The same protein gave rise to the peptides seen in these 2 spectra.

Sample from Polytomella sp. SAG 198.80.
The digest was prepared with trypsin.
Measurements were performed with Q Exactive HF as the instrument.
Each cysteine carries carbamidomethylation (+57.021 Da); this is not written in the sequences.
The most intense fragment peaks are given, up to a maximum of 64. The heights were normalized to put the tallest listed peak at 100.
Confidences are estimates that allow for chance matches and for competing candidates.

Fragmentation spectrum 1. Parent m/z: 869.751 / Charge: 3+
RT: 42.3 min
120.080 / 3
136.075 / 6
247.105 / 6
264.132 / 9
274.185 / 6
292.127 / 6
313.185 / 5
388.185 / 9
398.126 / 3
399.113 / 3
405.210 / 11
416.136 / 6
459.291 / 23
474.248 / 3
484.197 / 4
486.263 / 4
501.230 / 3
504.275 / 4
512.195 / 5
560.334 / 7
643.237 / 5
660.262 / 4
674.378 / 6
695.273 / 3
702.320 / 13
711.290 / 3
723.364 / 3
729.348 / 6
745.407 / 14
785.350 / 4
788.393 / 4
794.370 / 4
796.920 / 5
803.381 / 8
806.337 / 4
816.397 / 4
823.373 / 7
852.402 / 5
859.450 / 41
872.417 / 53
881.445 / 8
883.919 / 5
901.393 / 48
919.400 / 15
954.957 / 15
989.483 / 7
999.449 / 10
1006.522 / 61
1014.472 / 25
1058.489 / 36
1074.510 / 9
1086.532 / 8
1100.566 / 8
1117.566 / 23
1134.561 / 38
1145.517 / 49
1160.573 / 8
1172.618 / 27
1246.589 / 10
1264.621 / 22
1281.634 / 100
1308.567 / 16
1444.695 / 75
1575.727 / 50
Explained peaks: 459.291: y4 | 560.334: y5 | 674.378: y6 | 745.407: y7 | 859.450: y8 | 1006.522: y9 | 1134.561: y10 | 1281.634: y11 | 1444.695: y12 | 1575.727: y13 | 788.393: y13^2+ | 292.127: b2 | 405.210: b3 | 504.275: b4 | 919.400: b8 | 989.483: y9-NH3 | 1117.566: y10-NH3 | 1264.621: y11-NH3 | 388.185: b3-NH3 | 486.263: b4-H2O | 729.348: b6-H2O | 901.393: b8-H2O | 1014.472: b9-H2O | 1145.517: b10-H2O | 1308.567: b11-H2O | 264.132: a2 | 313.185: internal PSK | 416.136: internal QDGD | 120.080: Imm-F | 136.075: Imm-Y
Candidates:
1. QYLVQDGDIMYFQFNANTPSKK, probability 99%

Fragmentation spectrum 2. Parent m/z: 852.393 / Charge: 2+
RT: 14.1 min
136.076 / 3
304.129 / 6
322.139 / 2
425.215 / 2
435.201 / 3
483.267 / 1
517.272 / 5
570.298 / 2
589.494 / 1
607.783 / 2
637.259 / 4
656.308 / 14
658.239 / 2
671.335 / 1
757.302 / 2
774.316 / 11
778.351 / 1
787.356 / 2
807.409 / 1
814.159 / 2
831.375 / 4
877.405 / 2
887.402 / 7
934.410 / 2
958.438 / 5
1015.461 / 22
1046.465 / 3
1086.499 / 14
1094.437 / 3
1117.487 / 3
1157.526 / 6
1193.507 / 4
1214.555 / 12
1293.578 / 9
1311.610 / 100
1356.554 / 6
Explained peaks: 435.201: y3 | 637.259: y5 | 774.316: y6 | 887.402: y7 | 958.438: y8 | 1015.461: y9 | 1086.499: y10 | 1157.526: y11 | 1214.555: y12 | 607.783: y12^2+ | 1311.610: y13 | 656.308: y13^2+ | 322.139: b3 | 304.129: b3-H2O | 425.215: internal PGAAGA | 136.076: Imm-Y
Candidates:
1. GTYAPGAAGAIHSDMER, probability 99%

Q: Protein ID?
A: Obg-like ATPase homolog (PPAR00522_LOCUS8936, A0A7S0UYI7, Polytomella parva).

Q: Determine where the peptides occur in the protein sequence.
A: GTYAPGAAGAIHSDMER (328-344), QYLVQDGDIMYFQFNANTPSKK (381-402).

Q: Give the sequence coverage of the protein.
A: That is 39 of 402 residues, so 10%.